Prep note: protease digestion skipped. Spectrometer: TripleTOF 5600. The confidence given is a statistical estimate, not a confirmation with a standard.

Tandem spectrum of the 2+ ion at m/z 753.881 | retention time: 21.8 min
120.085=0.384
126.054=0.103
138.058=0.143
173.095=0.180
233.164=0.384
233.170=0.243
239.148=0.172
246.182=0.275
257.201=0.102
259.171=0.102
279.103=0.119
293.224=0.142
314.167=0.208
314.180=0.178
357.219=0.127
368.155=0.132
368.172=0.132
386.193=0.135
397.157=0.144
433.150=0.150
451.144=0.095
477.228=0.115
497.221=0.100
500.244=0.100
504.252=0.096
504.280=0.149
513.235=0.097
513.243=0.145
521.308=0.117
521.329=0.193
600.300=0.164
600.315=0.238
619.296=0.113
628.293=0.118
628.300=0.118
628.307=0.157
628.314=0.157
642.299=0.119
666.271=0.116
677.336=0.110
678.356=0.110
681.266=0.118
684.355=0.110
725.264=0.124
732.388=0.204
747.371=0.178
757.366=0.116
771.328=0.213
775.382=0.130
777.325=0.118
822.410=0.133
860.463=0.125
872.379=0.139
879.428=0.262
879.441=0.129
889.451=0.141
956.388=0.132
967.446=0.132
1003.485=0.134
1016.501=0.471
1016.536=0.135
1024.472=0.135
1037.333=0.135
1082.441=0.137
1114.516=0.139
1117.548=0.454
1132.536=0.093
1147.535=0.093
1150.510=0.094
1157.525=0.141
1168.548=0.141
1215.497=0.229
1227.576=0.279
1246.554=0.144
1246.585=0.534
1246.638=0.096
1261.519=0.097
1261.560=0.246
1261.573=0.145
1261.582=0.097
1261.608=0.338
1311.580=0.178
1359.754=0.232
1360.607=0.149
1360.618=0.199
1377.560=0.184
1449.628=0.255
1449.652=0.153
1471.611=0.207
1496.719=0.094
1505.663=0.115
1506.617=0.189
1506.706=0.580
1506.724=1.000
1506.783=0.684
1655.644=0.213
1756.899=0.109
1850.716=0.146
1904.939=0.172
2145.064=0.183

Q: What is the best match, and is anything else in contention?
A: FLETHFLDEEVK
P(correct): 99%

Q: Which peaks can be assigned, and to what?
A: a2+ = 233.164 | y2+ = 246.182 | y3-H2O+ = 357.219 | internal ETH = 368.155 | y8-NH3++ = 500.244 | internal HFLD = 513.243 | a5+ = 600.315 | y5+ = 619.296 | b5+ = 628.307 | y6+ = 732.388 | b6-H2O+ = 757.366 | b6+ = 775.382 | y7+ = 879.441 | b8+ = 1003.485 | y8+ = 1016.501 | b9-H2O+ = 1114.516 | y9+ = 1117.548 | b9+ = 1132.536 | y10+ = 1246.585 | b10+ = 1261.573 | b11+ = 1360.618

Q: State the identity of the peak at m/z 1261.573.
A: The ion b10+ gives the peak at m/z 1261.573; it corresponds to the first 10 residues (FLETHFLDEE), charge 1+.

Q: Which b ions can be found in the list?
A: b5, b6, b8, b9, b10 and b11.

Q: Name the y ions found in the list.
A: y2, y5, y6, y7, y8, y9 and y10.